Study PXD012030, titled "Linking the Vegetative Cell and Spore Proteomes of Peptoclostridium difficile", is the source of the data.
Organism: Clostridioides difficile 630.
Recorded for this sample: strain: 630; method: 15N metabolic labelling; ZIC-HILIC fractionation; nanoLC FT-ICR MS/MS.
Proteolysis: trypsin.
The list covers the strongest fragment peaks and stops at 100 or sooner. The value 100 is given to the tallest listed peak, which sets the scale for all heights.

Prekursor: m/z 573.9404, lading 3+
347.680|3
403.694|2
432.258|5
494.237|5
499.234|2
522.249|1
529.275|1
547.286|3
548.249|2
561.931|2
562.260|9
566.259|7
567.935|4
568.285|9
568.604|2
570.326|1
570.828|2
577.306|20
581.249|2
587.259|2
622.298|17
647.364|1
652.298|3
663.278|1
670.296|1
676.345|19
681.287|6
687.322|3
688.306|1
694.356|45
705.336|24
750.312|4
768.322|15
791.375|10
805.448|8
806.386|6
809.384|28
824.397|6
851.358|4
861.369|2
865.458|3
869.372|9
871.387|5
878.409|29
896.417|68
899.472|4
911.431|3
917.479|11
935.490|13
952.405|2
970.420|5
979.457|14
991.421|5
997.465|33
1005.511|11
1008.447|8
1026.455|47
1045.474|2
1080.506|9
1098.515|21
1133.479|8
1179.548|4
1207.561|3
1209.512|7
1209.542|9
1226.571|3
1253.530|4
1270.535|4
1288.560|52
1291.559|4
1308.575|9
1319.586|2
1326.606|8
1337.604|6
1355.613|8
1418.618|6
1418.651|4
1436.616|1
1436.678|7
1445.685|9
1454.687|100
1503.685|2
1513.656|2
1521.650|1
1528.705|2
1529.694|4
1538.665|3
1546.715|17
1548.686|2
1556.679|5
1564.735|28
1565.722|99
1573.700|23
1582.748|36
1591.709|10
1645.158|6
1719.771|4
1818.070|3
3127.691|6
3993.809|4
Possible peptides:
- HQVEQTTSDFDREK (prob. 99%)
Elemental formula: C71H110N22O28 | Calculated monoisotopic mass: 1718.7860 Da | Cleavages seen: 12 of 13 | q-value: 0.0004 | Taxon: Clostridioides difficile | Neutral mass: 1718.799 Da | Stretches of unproven order: R12-E13
Assigned peaks: 432.258 [y3 +REK], 547.286 [y4 +D], 694.356 [y5 +F], 347.680 [y5(2+)], 809.384 [y6 +D], 896.417 [y7 +S], 997.465 [y8 +T], 499.234 [y8(2+)], 1098.515 [y9 +T], 1226.571 [y10 +Q], 1355.613 [y11 +E], 1454.687 [y12 +V], 1582.748 [y13 +Q], 494.237 [b4], 622.298 [b5 +Q], 824.397 [b7 +TT], 911.431 [b8 +S], 1026.455 [b9 +D], 587.259 [b10(2+) +F], 1288.560 [b11 +D], 1573.700 [b13 +RE], 529.275 [y4-18], 676.345 [y5-18], 791.375 [y6-18], 878.409 [y7-18], 979.457 [y8-18], 1080.506 [y9-18], 1209.542 [y10-17], 1337.604 [y11-18], 1436.678 [y12-18], 1564.735 [y13-18], 1565.722 [y13-17], 705.336 [b6-18], 806.386 [b7-18], 403.694 [b7-18(2+)], 1008.447 [b9-18], 1270.535 [b11-18], 1556.679 [b13-17], 567.935 [precursor-18(3+)], 548.249 [internal-FDRE]